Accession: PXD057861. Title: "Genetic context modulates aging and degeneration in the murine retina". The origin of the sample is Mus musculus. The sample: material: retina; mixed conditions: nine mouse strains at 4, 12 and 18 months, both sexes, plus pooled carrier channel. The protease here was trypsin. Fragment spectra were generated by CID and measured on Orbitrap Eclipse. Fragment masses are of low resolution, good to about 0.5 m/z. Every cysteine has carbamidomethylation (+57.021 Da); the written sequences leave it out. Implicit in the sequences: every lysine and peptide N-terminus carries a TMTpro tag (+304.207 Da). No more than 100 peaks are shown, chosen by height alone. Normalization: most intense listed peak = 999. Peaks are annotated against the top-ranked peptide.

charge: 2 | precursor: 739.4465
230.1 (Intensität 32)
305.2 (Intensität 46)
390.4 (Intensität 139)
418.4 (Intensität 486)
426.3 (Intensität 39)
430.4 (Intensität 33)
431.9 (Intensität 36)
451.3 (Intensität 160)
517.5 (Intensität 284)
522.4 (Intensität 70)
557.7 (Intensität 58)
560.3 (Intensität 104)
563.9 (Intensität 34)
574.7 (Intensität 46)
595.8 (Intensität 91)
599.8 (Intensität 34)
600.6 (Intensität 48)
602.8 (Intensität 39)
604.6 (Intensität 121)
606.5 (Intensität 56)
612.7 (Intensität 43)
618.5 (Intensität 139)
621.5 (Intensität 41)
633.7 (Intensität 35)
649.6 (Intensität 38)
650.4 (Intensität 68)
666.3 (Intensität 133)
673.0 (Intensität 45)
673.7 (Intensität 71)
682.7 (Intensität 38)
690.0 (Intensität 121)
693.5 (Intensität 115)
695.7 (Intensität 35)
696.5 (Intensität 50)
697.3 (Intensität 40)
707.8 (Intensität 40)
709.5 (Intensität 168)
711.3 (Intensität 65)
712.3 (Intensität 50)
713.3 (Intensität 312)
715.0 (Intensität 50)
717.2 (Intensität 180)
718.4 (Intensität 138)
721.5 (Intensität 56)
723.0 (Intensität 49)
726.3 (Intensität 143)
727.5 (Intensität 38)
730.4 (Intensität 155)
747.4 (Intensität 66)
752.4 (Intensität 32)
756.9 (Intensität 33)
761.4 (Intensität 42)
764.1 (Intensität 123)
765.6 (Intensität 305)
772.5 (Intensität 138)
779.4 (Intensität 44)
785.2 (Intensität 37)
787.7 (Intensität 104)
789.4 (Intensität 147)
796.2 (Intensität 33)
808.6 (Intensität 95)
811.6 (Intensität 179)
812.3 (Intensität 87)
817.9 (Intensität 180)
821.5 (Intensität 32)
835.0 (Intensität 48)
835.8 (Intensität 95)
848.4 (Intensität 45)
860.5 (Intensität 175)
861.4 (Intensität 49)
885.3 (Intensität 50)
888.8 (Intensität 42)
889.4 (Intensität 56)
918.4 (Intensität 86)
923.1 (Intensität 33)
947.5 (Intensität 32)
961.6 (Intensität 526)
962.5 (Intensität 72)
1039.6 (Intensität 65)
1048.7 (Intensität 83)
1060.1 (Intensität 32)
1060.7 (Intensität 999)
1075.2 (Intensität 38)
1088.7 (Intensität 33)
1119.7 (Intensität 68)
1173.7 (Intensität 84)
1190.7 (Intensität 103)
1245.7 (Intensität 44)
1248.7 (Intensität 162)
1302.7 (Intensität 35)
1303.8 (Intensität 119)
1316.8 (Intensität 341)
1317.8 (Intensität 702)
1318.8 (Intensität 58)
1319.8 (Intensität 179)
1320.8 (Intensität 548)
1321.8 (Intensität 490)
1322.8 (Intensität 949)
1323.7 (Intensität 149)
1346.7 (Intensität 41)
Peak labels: 430.4 = y4, 713.3 = y6 +PW, 860.5 = y7 +F, 961.6 = y8 +T, 1060.7 = y9 +V, 418.4 = b1 +L, 517.5 = b2 +V, 618.5 = b3 +T, 765.6 = b4 +F, 1048.7 = b6 +PW, 1119.7 = b7 +A, 1190.7 = b8 +A, 1303.8 = b9 +L, 696.5 = y6-NH3, 600.6 = b3-H2O, 390.4 = a1, 730.4 = precursor-H2O(2+), 861.4 = y7 M+1, 962.5 = y8 M+1
Top hit: LVTFPWAALR
Probability: 0.99
Formula: C66[13C]7H113N15[15N]2O15; Calculated mass: 1476.8778 Da; Protein match: Leucine-rich repeat, immunoglobulin-like domain and transmembrane domain-containing protein 1 (Lrit1, Q8K099); Residues: 119-128; Species: Mus musculus; Observed mass: 1476.878 Da; Order not fixed by the main ion series: P5-W6